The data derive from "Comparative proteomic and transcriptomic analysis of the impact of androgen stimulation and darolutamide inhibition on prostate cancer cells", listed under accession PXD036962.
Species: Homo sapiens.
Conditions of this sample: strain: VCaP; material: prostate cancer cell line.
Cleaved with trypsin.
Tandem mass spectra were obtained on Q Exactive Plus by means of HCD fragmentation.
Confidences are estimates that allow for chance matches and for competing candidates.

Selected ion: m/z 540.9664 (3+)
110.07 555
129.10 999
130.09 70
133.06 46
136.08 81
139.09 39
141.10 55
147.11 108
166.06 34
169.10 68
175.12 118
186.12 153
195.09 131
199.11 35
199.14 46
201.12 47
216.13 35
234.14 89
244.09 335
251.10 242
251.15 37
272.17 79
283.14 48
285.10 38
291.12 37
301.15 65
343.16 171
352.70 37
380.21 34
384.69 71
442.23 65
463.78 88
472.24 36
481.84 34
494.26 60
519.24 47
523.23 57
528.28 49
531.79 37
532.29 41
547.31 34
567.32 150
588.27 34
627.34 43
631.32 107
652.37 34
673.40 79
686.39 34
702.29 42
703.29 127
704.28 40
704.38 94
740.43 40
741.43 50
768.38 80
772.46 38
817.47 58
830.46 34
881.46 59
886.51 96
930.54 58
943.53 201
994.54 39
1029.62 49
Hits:
1. GKDQVVILHHM(ox)LSK	0.99
Calculated monoisotopic mass: 1619.8817 Da
Precursor error: -2.7 ppm
Backbone bonds with an ion: 10 of 13
Interpreted peaks:
* 110.07 = imm. H
* 129.10 = y(1)-H2O
* 130.09 = y(1)-NH3
* 147.11 = y(1)
* 169.10 = b(2)-NH3
* 186.12 = b(2)
* 216.13 = y(2)-H2O
* 234.14 = y(2)
* 283.14 = b(3)-H2O
* 301.15 = b(3)
* 343.16 = int DQV
* 352.70 = y(6)-CH4SO++
* 384.69 = y(6)++
* 442.23 = int DQVV
* 494.26 = y(4)
* 528.28 = b(5)
* 547.31 = y(9)++
* 567.32 = y(5)-CH4SO
* 627.34 = b(6)
* 631.32 = y(5)
* 652.37 = y(11)-NH3++
* 704.38 = y(6)-CH4SO
* 740.43 = b(7)
* 768.38 = y(6)
* 817.47 = y(7)-CH4SO
* 881.46 = y(7)
* 994.54 = y(8)
* 1029.62 = y(9)-CH4SO